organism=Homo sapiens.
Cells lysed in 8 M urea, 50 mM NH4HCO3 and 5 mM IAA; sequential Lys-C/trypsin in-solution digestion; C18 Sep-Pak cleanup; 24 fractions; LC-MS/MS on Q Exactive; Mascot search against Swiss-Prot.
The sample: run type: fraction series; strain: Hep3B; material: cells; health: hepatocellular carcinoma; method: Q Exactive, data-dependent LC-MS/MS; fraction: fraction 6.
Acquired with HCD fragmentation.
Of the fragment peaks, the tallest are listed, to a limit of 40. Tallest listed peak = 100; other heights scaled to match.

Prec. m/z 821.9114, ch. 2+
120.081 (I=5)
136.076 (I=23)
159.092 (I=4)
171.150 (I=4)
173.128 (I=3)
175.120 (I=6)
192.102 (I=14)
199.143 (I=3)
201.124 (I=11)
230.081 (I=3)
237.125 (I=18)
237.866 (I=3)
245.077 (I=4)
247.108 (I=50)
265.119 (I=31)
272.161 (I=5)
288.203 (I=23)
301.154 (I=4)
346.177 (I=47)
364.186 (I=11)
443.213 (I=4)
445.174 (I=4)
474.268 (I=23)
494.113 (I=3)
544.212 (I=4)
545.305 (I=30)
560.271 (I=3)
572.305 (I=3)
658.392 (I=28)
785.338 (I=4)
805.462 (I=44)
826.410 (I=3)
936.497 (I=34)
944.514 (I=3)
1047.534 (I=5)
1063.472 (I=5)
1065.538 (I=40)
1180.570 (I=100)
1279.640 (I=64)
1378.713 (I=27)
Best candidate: YTVVDEMFLAGEIR
Posterior probability: 0.99
Alternatives: none
Mods: none | Formula: C74H115N17O23S | Calculated mass: 1641.8072 Da | Matched intensity: 91% | Source protein: AP-2 complex subunit sigma (AP2S1, P53680) | Protein's organism: Homo sapiens | Neutral mass: 1641.808 Da | Residues the ladder does not order: Y1-T2, G11-E12
Interpreted peaks: y10 at 1180.570, y11 at 1279.640, b2-H2O at 247.108, b3-H2O at 346.177, y7 at 805.462, y9 at 1065.538, y8 at 936.497, b2 at 265.119, y5 at 545.305, y6 at 658.392, y12 at 1378.713, y4 at 474.268, Y immonium at 136.076, y2 at 288.203, a2 at 237.125, int TV at 201.124, b3 at 364.186, y1 at 175.120, y9-H2O at 1047.534, F immonium at 120.081, int VVDE at 443.213, int VV-CO at 171.150, int DE at 245.077, b5-H2O at 560.271, int VV at 199.143, int TV-CO at 173.128